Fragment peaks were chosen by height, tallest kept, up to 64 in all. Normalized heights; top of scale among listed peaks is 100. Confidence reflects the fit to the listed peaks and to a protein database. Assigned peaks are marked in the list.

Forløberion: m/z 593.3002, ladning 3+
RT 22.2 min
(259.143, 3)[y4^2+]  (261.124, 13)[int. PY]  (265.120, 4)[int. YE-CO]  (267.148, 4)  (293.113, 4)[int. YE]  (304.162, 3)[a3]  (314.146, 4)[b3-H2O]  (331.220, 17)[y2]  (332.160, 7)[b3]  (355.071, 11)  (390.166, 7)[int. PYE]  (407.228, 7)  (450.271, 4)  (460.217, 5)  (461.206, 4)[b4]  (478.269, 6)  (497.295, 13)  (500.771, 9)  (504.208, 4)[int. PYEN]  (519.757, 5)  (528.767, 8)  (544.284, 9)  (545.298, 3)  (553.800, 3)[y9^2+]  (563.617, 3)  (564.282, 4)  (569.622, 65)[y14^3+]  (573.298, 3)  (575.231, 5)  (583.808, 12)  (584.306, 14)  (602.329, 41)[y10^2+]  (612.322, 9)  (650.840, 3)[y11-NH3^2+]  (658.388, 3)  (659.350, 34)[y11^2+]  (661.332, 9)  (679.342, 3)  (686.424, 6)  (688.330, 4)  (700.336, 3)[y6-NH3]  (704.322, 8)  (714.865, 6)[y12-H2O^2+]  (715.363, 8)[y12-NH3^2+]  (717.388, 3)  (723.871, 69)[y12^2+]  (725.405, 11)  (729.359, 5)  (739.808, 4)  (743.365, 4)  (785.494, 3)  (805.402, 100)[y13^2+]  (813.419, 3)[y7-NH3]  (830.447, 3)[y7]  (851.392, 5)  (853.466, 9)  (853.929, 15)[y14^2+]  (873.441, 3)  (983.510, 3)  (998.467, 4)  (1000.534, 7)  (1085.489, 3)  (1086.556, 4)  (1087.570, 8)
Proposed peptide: APYENPYLLAEADRR
P(correct): 99%
Chemical formula: C79H120N22O25
Explained intensity: 64%
Order not shown by the fragments: Y7-L8, L9-E11, A12-D13

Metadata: The sample was sourced from Myxococcus xanthus. The sample: material: cells; treatment: biotin 100 µM and cephalexin 35 µg/ml; time: 4 h; medium: 1% CTT liquid medium; extract: streptavidin enrichment of biotinylated proteins, on-bead tryptic digest. Protease for the digest: trypsin. Acquisition details: instrument Orbitrap Exploris 480, fragmentation HCD.